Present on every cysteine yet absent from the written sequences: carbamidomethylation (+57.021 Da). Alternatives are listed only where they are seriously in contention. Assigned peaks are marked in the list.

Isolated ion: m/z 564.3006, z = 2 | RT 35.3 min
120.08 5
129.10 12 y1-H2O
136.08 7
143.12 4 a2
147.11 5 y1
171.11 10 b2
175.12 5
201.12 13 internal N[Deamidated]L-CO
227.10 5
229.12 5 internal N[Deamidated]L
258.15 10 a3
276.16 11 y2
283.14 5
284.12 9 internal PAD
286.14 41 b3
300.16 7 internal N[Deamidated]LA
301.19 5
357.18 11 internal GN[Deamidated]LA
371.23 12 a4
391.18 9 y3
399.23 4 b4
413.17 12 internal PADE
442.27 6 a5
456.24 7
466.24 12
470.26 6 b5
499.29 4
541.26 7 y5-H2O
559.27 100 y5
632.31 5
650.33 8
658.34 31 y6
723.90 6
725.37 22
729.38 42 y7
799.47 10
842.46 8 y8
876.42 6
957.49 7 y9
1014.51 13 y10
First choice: LGN[Deamidated]LAVPADEK
Match probability: 0.99
Could also be: none close
Monoisotopic mass: 1126.5870 Da | Precursor mass error: -0.3 ppm | Source protein: Alsin (ALS2, Q96Q42)

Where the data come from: Sampled organism(s): Homo sapiens. Digested with trypsin. The fragments were produced by HCD.